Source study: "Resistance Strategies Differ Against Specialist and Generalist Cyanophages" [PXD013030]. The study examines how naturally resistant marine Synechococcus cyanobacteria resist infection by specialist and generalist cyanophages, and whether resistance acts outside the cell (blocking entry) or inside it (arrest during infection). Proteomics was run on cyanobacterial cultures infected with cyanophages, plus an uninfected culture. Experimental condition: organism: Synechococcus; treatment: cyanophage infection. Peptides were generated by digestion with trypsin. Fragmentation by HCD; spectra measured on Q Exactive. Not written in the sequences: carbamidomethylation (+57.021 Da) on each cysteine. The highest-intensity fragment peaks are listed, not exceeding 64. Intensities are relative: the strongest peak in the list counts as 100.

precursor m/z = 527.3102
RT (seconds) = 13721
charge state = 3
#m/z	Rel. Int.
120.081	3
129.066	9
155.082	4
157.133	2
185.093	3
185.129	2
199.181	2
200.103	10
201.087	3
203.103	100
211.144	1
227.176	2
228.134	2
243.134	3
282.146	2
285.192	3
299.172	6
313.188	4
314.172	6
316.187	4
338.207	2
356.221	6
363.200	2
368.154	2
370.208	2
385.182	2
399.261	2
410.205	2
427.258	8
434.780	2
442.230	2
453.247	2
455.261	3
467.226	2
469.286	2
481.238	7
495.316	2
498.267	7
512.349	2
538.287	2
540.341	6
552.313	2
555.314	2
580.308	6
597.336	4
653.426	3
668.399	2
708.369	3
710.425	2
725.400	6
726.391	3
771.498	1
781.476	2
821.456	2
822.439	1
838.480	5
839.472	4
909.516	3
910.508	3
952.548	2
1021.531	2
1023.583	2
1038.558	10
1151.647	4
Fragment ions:
  203.103 y2
  316.187 y3
  129.066 b2
  200.103 b3
  313.188 b4
  498.267 b6
  597.336 b7
  725.400 b8
  838.480 b9
  909.516 b10
  1038.558 b11
  1151.647 b12
  185.093 y2-H2O
  410.205 b5-NH3
  481.238 b6-NH3
  580.308 b7-NH3
  708.369 b8-NH3
  821.456 b9-NH3
  1021.531 b11-NH3
  285.192 a4
  157.133 AL-CO internal
  185.129 AL internal
  199.181 LL-CO internal
  201.087 AE internal
  211.144 LP internal
  227.176 LL internal
  228.134 LN internal
  243.134 EL internal
  299.172 ALN internal
  314.172 LAE internal
  338.207 ELL-H2O internal
  356.221 ELL internal
  370.208 AALN internal
  427.258 LAEL internal
  442.230 QLAE internal
First choice: GAALNAVQLAELLLPS
Estimated confidence: probable, 90%
Calculated mass: 1578.8981 Da
Mass error: +6.7 ppm
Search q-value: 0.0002